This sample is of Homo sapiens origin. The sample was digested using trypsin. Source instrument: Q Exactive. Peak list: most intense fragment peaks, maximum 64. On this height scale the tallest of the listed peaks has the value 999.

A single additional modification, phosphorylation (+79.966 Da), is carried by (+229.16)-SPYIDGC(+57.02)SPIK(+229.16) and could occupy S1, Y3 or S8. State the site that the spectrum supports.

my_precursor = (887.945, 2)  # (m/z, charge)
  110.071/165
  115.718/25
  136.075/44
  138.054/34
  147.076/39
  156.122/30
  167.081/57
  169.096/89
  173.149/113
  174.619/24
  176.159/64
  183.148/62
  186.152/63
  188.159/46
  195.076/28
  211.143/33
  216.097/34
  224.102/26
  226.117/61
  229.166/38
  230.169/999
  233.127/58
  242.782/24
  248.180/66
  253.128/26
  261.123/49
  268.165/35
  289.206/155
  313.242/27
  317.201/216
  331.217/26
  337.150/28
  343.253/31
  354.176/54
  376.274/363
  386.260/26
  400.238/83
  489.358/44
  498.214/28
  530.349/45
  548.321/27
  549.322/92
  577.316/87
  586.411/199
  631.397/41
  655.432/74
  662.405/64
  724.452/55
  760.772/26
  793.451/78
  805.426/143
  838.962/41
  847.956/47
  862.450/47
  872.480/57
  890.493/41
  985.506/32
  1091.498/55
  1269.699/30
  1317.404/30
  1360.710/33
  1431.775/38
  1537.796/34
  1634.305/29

The observation of b3+ at 577.316, b5+ at 805.426 and b6+ at 862.450 is consistent with S8 and inconsistent with Y3. S8 fits b1+ at 317.201, b3+ at 577.316 and b5+ at 805.426; the alternative, S1, fails to. Modification site S8, peptide (+229.16)-SPYIDGC(+57.02)S(+79.97)PIK(+229.16).

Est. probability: 0.99
Peak identities:
376.274	y1+
489.358	y2+
586.411	y3+
317.201	b1+
577.316	b3+
805.426	b5+
862.450	b6+
655.432	y4-H3PO4+
872.480	y6-H3PO4+
1360.710	y10-H3PO4+
1091.498	b8-H3PO4+
289.206	a1+
386.260	a2+
549.322	a3+
838.962	precursor-H3PO4++
136.075	immonium Y
230.169	tag ion